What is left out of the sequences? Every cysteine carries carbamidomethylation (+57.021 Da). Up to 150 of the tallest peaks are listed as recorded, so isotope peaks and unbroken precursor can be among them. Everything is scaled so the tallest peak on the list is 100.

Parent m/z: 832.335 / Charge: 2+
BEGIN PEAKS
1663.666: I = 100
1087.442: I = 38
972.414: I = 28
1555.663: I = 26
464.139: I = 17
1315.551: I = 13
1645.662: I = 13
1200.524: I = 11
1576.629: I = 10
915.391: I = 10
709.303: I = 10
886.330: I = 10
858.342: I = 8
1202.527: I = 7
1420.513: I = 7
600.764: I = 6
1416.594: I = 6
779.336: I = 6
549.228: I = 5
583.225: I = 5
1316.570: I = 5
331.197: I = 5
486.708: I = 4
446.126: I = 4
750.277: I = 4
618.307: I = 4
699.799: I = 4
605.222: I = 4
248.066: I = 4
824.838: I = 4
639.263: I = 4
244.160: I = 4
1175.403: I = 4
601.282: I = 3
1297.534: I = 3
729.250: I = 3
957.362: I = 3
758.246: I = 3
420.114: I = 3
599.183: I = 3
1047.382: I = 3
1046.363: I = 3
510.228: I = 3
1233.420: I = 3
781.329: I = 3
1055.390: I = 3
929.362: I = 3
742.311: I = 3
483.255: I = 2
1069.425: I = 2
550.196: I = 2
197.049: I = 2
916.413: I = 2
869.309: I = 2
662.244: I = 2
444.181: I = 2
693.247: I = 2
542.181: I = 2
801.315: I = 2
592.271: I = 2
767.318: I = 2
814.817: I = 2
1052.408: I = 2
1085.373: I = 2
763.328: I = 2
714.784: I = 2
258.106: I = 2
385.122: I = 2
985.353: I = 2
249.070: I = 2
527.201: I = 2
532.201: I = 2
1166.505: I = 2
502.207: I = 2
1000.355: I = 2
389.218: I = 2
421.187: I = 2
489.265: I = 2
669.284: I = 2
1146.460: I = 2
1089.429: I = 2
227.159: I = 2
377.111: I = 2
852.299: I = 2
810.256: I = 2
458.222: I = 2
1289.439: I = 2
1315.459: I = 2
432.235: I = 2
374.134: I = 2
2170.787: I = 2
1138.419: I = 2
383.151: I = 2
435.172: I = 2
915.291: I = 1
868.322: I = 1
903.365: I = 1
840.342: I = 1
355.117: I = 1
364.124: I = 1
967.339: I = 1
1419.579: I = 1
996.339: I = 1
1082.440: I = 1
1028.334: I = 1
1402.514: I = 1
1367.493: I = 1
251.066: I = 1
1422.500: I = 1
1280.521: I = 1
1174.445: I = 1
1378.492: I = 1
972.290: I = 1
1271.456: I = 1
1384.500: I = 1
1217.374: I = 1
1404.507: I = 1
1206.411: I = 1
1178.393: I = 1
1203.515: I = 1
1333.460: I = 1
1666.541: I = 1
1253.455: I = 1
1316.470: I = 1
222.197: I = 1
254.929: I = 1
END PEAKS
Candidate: SCTDLDGHCEGTSPK
Certainty: 99%
Calculated monoisotopic mass: 1662.6614 Da
Measured neutral mass: 1662.655 Da
Ions assigned: 244.160 is y2 | 248.066 is b2 | 331.197 is y3 | 355.117 is internal GHC | 377.111 is internal CTD | 446.126 is b4-18 | 464.139 is b4 | 486.708 is y9^2+ | 489.265 is y5 | 600.764 is y11^2+ | 601.282 is y6-17 | 618.307 is y6 | 699.799 is y13-18^2+ | 750.277 is b14-18^2+ | 858.342 is a8 | 868.322 is b8-18 | 886.330 is b8 | 915.391 is y8 | 972.414 is y9 | 1028.334 is b9-18 | 1046.363 is b9 | 1069.425 is y10-18 | 1087.442 is y10 | 1175.403 is b10 | 1200.524 is y11 | 1297.534 is y12-18 | 1315.459 is b12-18 | 1315.551 is y12 | 1316.470 is b12-18 13C | 1333.460 is b12 | 1402.514 is b13-18 | 1416.594 is y13 | 1420.513 is b13 | 1576.629 is y14 | 1663.666 is precursor

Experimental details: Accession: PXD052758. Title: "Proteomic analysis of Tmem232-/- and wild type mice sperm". The origin of the sample is Mus musculus. Experimental condition: material: sperm from caudal epididymis; time: 8 weeks old; multiplexed genotypes: Tmem232 knockout and wild type. Digested with trypsin. Instrument used: timsTOF Pro. Charge deconvolution was applied to those fragments whose charge was readable.